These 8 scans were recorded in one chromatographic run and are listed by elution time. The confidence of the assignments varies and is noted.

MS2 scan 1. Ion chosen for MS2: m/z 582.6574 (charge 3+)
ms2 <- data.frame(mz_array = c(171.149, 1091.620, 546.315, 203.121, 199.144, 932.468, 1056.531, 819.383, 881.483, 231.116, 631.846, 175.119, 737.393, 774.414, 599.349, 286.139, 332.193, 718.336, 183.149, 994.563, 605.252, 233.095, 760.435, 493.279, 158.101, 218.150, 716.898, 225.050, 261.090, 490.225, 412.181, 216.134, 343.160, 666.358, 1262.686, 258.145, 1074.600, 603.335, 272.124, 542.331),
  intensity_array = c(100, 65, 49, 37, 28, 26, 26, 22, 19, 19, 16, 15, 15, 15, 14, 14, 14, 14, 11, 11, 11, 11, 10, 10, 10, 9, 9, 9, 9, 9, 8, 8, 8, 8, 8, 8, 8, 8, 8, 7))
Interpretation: VVDGLGNPID[Dehydrated]GKGPINAK
Probability correct: 90%
Not ruled out: nothing close
Precursor error: +1.8 ppm
Backbone bonds with an ion: 11 of 17
Source protein: ATP synthase subunit alpha (atpA, Q5LNN9)
Residues: 107-124
Observed mass: 1744.950 Da
Assignments:
y2	218.150
y3	332.193
y5	542.331
y6	599.349
y9	881.483
y10	994.563
y11	1091.620
y11(2+)	546.315
y12(2+)	603.335
y13	1262.686
y13(2+)	631.846
y15(2+)	716.898
y16(2+)	774.414
b2	199.144
y11-17	1074.600
a2	171.149
internal VDG	272.124
internal DGL	286.139
internal DGLG	343.160
internal PID[Dehydrated]GK	493.279

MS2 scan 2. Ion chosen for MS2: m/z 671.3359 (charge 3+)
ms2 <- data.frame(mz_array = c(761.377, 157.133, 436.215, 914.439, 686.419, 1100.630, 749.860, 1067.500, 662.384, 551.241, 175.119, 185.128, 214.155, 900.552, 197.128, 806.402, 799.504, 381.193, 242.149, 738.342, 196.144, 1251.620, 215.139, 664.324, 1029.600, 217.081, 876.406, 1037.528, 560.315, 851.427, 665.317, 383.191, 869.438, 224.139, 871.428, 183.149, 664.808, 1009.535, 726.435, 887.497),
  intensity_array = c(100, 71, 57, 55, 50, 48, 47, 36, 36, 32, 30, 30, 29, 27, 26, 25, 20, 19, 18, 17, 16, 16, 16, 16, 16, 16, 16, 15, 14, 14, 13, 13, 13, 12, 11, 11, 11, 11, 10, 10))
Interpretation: no confident match
Observed mass: 2010.986 Da

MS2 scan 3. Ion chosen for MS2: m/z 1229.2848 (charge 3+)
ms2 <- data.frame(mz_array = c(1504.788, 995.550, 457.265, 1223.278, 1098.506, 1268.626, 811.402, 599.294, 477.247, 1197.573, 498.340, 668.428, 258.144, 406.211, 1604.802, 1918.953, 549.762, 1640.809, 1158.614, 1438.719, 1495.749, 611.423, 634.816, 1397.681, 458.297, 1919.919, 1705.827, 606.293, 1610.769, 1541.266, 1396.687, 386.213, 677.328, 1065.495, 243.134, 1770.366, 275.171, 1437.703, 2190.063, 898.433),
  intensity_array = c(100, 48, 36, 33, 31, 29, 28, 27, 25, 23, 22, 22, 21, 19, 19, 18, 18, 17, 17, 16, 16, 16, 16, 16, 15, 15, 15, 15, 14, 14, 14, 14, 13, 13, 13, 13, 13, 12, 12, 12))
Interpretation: AASRPVNDSAEVAQVGTISANGESEIGRQIAEAMQK via the M+1 peak
Probability correct: 85%
Not ruled out: something unlisted (prob. 15%)
Backbone bonds with an ion: 14 of 35
Source protein: Chaperonin GroEL (groEL, Q5LV15)
Residues: 133-168
Observed mass: 3684.833 Da (M+1 peak)
Assignments:
y2	275.171
y3	406.211
y4	477.247
y5	606.293
y6	677.328
y18	1918.953
y21	2190.063
y28(2+)	1437.703
b4	386.213
b8	811.402
b9	898.433
b11	1098.506
b11(2+)	549.762
b12	1197.573
b12(2+)	599.294
b13	1268.626
b13(2+)	634.816
b14	1396.687
b15	1495.749
b32(2+)	1604.802
b34(2+)	1705.827
y2-17	258.144
parent-17(3+)	1223.278
internal EI	243.134
b14 isotope	1397.681

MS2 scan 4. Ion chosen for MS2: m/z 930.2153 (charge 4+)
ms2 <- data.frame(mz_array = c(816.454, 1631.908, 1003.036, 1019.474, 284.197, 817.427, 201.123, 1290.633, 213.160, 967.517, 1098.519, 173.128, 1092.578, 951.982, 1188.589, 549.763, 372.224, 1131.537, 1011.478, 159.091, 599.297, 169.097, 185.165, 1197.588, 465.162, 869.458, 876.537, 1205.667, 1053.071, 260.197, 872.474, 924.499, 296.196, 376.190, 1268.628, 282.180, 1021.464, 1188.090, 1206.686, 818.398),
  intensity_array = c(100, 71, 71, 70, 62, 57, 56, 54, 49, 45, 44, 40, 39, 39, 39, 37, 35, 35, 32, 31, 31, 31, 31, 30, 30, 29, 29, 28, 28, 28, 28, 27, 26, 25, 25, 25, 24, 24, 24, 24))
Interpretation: AASRPVNDSAEVAQVGTISANGETEIGRQIAEAM[Oxidation]QK via the M+3 peak
Probability correct: 40%
Not ruled out: AASRPVNDSAEVAQVGTISAN[Deamidated]GETEIGRQIAEAM[Oxidation]QK via the M+2 peak (prob. 15%); something unlisted (prob. 45%)
A deamidated peptide is hard to tell from a heavier isotope of the unmodified one.
Observed mass: 3716.832 Da (M+3 peak)
Assignments under the best match:
b11	1098.519
b11(2+)	549.763
b12	1197.588
b12(2+)	599.297
b13	1268.628

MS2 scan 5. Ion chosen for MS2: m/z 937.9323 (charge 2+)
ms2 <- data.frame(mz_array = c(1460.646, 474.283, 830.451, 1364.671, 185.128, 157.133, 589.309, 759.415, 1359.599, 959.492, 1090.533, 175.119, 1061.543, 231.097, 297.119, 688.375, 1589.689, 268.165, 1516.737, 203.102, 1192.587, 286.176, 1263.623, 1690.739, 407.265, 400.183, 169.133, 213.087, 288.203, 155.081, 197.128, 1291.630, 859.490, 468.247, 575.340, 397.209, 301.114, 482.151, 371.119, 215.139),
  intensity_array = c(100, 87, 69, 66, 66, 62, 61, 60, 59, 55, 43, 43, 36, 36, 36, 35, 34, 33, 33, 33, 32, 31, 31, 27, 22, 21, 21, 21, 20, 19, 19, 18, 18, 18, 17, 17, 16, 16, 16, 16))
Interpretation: ALTETD[Dehydrated]GDMEAAVDWLR
Probability correct: 45%
Not ruled out: ALTETDGD[Dehydrated]MEAAVDWLR (prob. 45%)
These differ only in where the modification sits.
Source protein: Elongation factor Ts (tsf, Q5LRZ5)
Residues: 25-41
Observed mass: 1873.850 Da
Assignments under the best match:
y1	175.119
y2	288.203
y3	474.283
y4	589.309
y5	688.375
y6	759.415
y7	830.451
y8	959.492
y9	1090.533
y12	1359.599
y13	1460.646
y14	1589.689
y15	1690.739
b2	185.128
b3	286.176
b3-18	268.165
b4-18	397.209
a2	157.133
internal LT-18	197.128
internal TE-28	203.102
internal TE-18	213.087
internal LT	215.139
internal TE	231.097
internal TD[Dehydrated]GD	371.119

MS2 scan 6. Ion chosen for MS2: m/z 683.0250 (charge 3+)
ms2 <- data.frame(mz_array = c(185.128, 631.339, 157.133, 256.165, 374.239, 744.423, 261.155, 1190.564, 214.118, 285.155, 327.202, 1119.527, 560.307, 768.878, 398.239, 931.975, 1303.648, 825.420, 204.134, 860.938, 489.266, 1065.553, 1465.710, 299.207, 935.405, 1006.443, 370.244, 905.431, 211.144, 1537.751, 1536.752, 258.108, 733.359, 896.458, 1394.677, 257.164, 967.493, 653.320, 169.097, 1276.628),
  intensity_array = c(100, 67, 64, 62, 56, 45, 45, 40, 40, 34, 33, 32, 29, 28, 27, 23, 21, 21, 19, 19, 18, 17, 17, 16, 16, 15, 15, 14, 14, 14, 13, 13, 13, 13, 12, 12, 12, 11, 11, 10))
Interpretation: IAAAALAADDVDALLAADLGGK and a sodium ion in place of a proton (+21.982 Da), position not fixed by the fragments
Probability correct: 90%
Not ruled out: nothing close
Source protein: Elongation factor Ts (tsf, Q5LRZ5)
Residues: 95-116
Observed mass: 2046.053 Da
Assignments:
y2	204.134
y3	261.155
y4	374.239
y5	489.266
y6	560.307
y7	631.339
y8	744.423
y14	1394.677
y15	1465.710
y15(2+)	733.359
y16	1536.752
y16(2+)	768.878
y17(2+)	825.420
y18(2+)	860.938
y19(2+)	896.458
y20(2+)	931.975
y21(2+)	967.493
b2	185.128
b3	256.165
b4	327.202
b5	398.239
b10	905.431
b12	1119.527
b13	1190.564
b14	1303.648
a2	157.133
a4	299.207
a5	370.244
internal AAA	214.118
internal AAD	258.108
internal AAAA	285.155
y16 isotope	1537.751

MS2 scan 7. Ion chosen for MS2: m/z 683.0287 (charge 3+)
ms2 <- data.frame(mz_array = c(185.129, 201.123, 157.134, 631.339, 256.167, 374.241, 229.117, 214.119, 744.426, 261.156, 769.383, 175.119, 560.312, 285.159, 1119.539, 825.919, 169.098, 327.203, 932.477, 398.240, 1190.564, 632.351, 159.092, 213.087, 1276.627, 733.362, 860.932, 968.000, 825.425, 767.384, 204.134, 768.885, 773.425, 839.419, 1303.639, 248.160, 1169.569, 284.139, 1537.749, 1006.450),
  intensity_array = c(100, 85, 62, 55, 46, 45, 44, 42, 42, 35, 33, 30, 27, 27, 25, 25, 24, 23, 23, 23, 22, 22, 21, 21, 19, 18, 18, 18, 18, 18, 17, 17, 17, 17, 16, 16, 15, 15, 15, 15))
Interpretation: IAAAALAADDVDALLAADLGGK with a sodium ion in place of a proton (+21.982 Da) (unlocalised)
Probability correct: 90%
Not ruled out: nothing close
Source protein: Elongation factor Ts (tsf, Q5LRZ5)
Residues: 95-116
Observed mass: 2046.064 Da
Assignments:
y2	204.134
y3	261.156
y4	374.241
y6	560.312
y7	631.339
y8	744.426
y15(2+)	733.362
y16(2+)	768.885
y17(2+)	825.425
y18(2+)	860.932
b2	185.129
b3	256.167
b4	327.203
b5	398.240
b12	1119.539
b13	1190.564
b14	1303.639
a2	157.134
internal DL-28	201.123
internal AAA	214.119
internal DL	229.117
internal AAAA	285.159

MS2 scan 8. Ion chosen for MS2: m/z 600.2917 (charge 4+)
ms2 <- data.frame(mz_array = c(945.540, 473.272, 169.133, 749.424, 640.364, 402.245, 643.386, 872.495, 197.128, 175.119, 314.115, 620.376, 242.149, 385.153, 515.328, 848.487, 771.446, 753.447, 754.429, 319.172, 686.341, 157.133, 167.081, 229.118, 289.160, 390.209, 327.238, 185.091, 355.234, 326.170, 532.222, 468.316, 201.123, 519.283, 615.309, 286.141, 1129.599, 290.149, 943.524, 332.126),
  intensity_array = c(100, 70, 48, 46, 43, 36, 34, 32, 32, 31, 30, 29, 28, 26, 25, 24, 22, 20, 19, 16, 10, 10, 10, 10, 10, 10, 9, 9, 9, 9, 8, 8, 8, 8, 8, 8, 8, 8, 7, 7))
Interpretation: EMAAFAQFGSDLDAATQQLLNR via the M+1 peak
Probability correct: 85%
Not ruled out: something unlisted (prob. 15%)
Backbone bonds with an ion: 10 of 21
Source protein: ATP synthase subunit alpha (atpA, Q5LNN9)
Residues: 401-422
Observed mass: 2397.138 Da (M+1 peak)
Assignments:
y1	175.119
y2	289.160
y3	402.245
y4	515.328
y5	643.386
y6	771.446
y7	872.495
y8	943.524
y10	1129.599
b3	332.126
b3-18	314.115
b4-18	385.153
b5-18	532.222
internal AAF	290.149
internal QLL	355.234

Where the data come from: The study covers Alteromonas macleodii and Ruegeria pomeroyi DSS-3. Recorded for this sample: strain: DSS-3; material: cells; medium: glucose + acetate. Digestion protease: trypsin. Measured on Orbitrap Fusion.